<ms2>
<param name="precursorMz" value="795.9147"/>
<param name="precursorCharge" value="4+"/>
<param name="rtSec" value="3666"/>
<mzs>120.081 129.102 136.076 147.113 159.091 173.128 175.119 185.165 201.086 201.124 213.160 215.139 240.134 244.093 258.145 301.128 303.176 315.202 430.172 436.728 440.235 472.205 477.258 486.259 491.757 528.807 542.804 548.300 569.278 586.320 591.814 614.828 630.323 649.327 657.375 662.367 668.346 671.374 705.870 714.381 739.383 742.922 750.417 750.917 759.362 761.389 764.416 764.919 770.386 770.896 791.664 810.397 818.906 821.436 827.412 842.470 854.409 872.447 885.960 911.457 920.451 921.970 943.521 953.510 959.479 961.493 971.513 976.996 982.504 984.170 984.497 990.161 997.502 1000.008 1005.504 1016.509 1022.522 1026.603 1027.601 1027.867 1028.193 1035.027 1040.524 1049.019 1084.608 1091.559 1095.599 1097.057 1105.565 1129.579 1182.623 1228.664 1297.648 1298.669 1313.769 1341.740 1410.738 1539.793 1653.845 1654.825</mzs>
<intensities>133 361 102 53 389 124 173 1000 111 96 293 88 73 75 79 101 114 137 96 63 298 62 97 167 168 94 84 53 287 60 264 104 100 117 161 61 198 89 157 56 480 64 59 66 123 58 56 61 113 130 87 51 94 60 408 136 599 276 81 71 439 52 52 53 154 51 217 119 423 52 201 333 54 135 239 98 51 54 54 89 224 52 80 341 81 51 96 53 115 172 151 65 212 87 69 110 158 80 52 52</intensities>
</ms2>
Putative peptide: VISEREKEISGLWNELDSLKDAVEHQR (99%)
PTMs: none
Molecular formula: C137H222N40O47
Precursor mass error: +2.7 ppm
Matched intensity: 76%
From protein: Kinectin (KTN1, Q86UP2)
Protein positions: 1000-1026
Species: Homo sapiens
Precursor neutral mass: 3179.630 Da
Residues whose order the peaks leave open: S3-R5
Peak identities:
  159.091 W immonium
  173.128 int IS-CO
  175.119 y1
  185.165 a2
  201.124 int IS
  213.160 b2
  240.134 int EK-H2O
  244.093 int NE
  258.145 int EK
  301.128 int WN
  303.176 y2
  430.172 int WNE
  440.235 y3
  472.205 int NELD
  477.258 b8-H2O++
  486.259 b8++
  491.757 y8++
  542.804 b9++
  548.300 y9++
  569.278 y4
  586.320 b10++
  591.814 y10++
  614.828 b11++
  649.327 y11++
  662.367 b12-H2O++
  668.346 y5
  671.374 b12++
  705.870 y12++
  714.381 b6
  739.383 y6
  761.389 y13-H2O++
  764.416 b13++
  764.919 b13++ isotope
  770.386 y13++
  791.664 prec-NH3++++
  818.906 y14-NH3++
  821.436 b14++
  827.412 y14++
  842.470 b7
  854.409 y7
  885.960 b15++
  911.457 y15-H2O++
  920.451 y15++
  943.521 a8
  953.510 b8-H2O
  971.513 b8
  976.996 y16++
  982.504 y8
  990.161 y25+++
  1000.008 b17++
  1005.504 y17++
  1027.867 y26+++
  1028.193 y26+++ isotope
  1049.019 y18++
  1084.608 b9
  1091.559 b19-NH3++
  1095.599 y9
  1097.057 y19-NH3++
  1105.565 y19++
  1182.623 y10
  1228.664 b11
  1297.648 y11
  1298.669 y22++
  1341.740 b12
  1410.738 y12
  1539.793 y13

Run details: Origin (species): Homo sapiens. Experimental condition: clinical group: histologically normal; time: fetal; material: heart; extract: basic reversed-phase peptide fractionation; method: basic reversed-phase fractionation, LTQ Orbitrap Elite; fraction: 10. enzyme=trypsin. Ions fragmented via HCD.